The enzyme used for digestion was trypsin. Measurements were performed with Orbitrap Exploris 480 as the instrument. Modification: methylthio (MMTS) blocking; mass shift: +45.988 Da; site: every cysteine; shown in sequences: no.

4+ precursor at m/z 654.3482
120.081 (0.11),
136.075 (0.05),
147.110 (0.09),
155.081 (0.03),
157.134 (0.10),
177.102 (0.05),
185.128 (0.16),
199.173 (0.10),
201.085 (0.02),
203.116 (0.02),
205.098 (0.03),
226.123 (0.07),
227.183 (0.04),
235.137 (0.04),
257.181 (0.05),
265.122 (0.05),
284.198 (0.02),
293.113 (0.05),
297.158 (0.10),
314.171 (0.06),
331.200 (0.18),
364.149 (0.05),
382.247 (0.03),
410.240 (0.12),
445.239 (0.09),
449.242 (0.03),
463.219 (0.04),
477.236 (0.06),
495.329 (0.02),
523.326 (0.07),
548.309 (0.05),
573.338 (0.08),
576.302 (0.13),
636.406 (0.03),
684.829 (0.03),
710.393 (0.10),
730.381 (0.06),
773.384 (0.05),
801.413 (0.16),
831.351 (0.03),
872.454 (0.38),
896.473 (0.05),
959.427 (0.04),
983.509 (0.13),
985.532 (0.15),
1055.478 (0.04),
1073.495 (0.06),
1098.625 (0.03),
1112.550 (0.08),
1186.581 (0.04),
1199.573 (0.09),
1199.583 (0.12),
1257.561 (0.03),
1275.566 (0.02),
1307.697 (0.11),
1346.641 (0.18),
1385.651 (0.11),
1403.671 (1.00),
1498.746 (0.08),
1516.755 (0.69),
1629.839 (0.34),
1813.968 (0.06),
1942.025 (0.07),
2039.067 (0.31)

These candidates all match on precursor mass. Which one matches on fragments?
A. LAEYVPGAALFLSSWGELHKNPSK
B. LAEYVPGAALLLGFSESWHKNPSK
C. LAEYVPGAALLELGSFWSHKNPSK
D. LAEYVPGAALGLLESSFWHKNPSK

Option B, LAEYVPGAALLLGFSESWHKNPSK.

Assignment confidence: 99%
Fragment ions: y3 +PSK (331.200); y4 +N (445.239); y5 +K (573.338); y6 +H (710.393); y7 +W (896.473); y8 +S (983.509); y9 +E (1112.550); y10 +S (1199.583); y11 +F (1346.641); y12 +G (1403.671); y13 +L (1516.755); y14 +L (1629.839); y16 +AL (1813.968); y18 +GA (1942.025); y19 +P (2039.067); b2 +LA (185.128); b3 +E (314.171); b4 +Y (477.236); b5 +V (576.302); b7 +PG (730.381); b8 +A (801.413); b9 +A (872.454); b10 +L (985.532); b11 +L (1098.625); y12-H2O (1385.651); y13-H2O (1498.746); a2 (157.134); a4 (449.242); a5 (548.309); internal PG (155.081); internal GF-CO (177.102); internal GF (205.098); internal LLG (284.198); internal EY (293.113); internal PGAA (297.158); internal AEY (364.149); internal PGAAL (410.240); internal AEYV (463.219); internal PGAALL (523.326); imm. F (120.081); imm. Y (136.075)